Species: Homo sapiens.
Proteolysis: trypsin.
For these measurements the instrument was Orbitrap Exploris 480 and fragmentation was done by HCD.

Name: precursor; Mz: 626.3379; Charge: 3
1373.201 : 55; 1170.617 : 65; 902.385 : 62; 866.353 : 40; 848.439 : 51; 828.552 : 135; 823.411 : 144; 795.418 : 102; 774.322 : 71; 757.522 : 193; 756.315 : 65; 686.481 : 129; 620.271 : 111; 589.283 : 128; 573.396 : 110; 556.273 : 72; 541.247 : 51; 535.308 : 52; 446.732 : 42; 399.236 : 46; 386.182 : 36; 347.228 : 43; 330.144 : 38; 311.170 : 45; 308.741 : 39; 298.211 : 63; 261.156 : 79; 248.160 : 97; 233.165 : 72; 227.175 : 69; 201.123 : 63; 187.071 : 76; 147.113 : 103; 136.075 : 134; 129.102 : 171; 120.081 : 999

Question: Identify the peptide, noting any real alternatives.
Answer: EAKNDSEQFAALLLVTK
Assignment confidence: near certain
Lower-ranked matches: none

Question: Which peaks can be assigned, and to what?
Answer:
F immonium 120.081
y1-H2O+ 129.102
y1+ 147.113
int(VT) 201.123
int(LL) 227.175
y2+ 248.160
int(ALL) 298.211
b3-H2O+ 311.170
y3+ 347.228
y5+ 573.396
y6+ 686.481
b7-H2O+ 756.315
y7+ 757.522
b7+ 774.322
y8+ 828.552
b8+ 902.385

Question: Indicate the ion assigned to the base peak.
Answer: The signal at m/z 120.081 is annotated F immonium: the immonium ion of phenylalanine.

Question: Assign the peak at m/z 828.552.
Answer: m/z: 828.552 | Ion: y8+ | Description: the last 8 residues (AALLLVTK), charge 1+

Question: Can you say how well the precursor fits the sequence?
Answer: The calculated m/z comes out at 626.3387, for an error of -1.2 ppm.